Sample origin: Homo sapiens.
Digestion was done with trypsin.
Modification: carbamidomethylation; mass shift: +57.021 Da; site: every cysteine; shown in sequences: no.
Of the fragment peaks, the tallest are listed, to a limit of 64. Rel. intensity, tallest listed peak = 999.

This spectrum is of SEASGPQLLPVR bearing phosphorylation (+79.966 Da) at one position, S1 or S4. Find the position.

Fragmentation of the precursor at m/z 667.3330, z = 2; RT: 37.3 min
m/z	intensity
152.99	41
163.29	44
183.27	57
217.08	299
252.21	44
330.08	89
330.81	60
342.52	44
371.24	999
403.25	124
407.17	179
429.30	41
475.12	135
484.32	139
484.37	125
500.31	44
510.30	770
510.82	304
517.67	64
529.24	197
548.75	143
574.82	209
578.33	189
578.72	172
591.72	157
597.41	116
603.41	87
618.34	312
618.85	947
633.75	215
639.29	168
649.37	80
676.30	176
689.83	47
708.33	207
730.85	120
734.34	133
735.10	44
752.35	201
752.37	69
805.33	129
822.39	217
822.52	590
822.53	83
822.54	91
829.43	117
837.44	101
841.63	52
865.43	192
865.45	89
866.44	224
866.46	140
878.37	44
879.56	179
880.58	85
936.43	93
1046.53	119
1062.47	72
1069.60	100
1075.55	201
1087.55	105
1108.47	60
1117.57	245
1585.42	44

The position is S4, as in SEAS[+79.9663]GPQLLPVR. Ion(s) b2 at 217.08, y9 at 1046.53 and y10 at 1117.57: match for S4, no match for S1.

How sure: 99%
Annotation:
- 371.24: y3
- 484.32: y4
- 597.41: y5
- 822.52: y7
- 879.56: y8
- 1046.53: y9
- 1117.57: y10
- 217.08: b2
- 403.25: y7-NH3 2+
- 510.30: y10-H3PO4 2+
- 574.82: y11-H3PO4 2+
- 752.35: b8-H3PO4
- 865.43: b9-H3PO4
- 618.34: parent-H3PO4 2+